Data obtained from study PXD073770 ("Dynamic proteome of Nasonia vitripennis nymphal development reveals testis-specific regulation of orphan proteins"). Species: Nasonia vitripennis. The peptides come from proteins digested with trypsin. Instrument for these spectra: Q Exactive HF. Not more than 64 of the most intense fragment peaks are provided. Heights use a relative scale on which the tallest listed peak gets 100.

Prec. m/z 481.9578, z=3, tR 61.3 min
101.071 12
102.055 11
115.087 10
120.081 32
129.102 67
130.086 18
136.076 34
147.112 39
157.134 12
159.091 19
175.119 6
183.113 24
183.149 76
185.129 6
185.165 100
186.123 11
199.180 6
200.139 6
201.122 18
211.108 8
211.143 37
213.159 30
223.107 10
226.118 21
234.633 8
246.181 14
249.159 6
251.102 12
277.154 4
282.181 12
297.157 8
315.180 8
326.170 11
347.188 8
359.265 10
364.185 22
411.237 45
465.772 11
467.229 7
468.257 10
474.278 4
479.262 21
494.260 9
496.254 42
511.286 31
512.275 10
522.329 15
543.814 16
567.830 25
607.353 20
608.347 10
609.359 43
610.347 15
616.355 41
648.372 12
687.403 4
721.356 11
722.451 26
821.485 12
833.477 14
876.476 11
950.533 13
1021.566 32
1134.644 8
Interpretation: LVPLAETIKGFQK
Certainty: secure, 99%
Alternatives: none found
Modified residues: none
Calculated mass: 1442.8497 Da
Precursor error: +1.3 ppm
Intensity explained: 45%
Backbone bonds with an ion: 8 of 12
Residues the ladder does not order: L1-V2, T7-I8, G10-Q12
Peak identities: [(147.112, "y1"), (479.262, "y4"), (607.353, "y5"), (821.485, "y7"), (950.533, "y8"), (1021.566, "y9"), (511.286, "y9^2"), (1134.644, "y10"), (567.830, "y10^2"), (616.355, "y11^2"), (411.237, "y11^3"), (213.159, "b2"), (129.102, "y1-H2O"), (130.086, "y1-NH3"), (185.165, "a2"), (282.181, "internal PLA"), (101.071, "immonium Q"), (102.055, "immonium E"), (120.081, "immonium F")]
Likely also present: GKFYPQLSYLVK, 3+, precursor 481.61. Ions: b2 186.123, y2 246.181, y3 359.265, b4 496.254, y4 522.329, y5 609.359